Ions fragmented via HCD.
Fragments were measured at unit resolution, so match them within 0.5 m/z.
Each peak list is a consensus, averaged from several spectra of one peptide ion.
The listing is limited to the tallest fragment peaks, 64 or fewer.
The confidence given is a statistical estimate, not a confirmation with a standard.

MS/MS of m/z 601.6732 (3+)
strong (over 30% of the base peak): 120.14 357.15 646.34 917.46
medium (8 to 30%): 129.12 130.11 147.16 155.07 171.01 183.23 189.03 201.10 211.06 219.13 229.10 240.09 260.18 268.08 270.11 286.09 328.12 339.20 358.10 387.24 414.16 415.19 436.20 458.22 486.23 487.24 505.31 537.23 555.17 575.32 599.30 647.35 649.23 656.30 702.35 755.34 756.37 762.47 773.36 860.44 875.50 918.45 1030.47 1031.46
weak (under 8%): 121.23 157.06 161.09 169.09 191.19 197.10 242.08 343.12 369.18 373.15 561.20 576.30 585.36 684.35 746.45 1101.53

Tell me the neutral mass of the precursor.
1801.998 Da; that is (m/z − 1.00728) times 3.

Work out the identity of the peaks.
mz,ion
147.16,y1
260.18,y2
357.15,y3
575.32,y5
646.34,y6
373.15,y7 2+
860.44,y8
917.46,y9
1030.47,y10
1101.53,y11
189.03,b2
555.17,b6
702.35,b7
773.36,b8
242.08,y2-H2O
339.20,y3-H2O
486.23,y4-H2O
171.01,b2-H2O
270.11,b3-H2O
537.23,b6-H2O
684.35,b7-H2O
755.34,b8-H2O
161.09,a2
414.16,a5
120.14,immonium F
358.10,y3 13C
576.30,y5 13C
647.35,y6 13C
756.37,b8-H2O 13C
918.45,y9 13C
1031.46,y10 13C

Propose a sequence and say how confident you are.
{"TSVPGIFAIGDVAAFPLK": "99%"}

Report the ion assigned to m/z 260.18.
Ion y2 is the peak at m/z 260.18: the last 2 residues (LK), charge 1+.

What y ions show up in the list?
y1, y2, y3, y5, y6, y7, y8, y9, y10 and y11.